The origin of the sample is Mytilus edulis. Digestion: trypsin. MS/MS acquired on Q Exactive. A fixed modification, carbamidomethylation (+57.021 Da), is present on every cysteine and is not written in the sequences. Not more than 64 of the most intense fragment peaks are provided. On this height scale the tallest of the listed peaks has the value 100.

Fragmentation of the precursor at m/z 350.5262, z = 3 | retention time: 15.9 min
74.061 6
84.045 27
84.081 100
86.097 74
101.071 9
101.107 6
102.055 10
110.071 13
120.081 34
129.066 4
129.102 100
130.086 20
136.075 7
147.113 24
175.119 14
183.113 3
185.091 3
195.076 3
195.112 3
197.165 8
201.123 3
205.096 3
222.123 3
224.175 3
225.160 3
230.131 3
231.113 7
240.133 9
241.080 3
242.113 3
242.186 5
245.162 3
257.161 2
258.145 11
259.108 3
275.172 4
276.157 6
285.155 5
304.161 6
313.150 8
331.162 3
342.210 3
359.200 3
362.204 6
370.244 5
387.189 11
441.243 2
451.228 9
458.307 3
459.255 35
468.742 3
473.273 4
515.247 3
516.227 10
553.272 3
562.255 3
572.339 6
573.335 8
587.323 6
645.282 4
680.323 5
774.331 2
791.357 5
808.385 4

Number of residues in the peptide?
Peptide length = 8 residues.

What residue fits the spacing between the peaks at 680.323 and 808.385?
Measured gap 128.062 versus residue mass 128.059: a match to glutamine (Q).

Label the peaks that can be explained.
y1 +K (147.113), y1^2 (74.061), y2 +E (276.157), y5 +FQE (680.323), y6 +Q (808.385), y7^2 +K (468.742), b2 +LK (242.186), b3 +Q (370.244), y1-H2O (129.102), y1-NH3 (130.086), y2-H2O (258.145), y3-H2O (387.189), y4-H2O (515.247), y4-NH3 (516.227), y6-NH3 (791.357), b2-H2O (224.175), b2-NH3 (225.160), imm E-H2O (84.045), imm K-NH3 (84.081), imm L/I (86.097), imm Q (101.071), imm K (101.107), imm E (102.055), imm F (120.081)

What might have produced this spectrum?
LKQFQEEK
Estimated probability: 0.99

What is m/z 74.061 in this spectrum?
m/z 74.061 = y1^2; the last residue (K), charge 2+.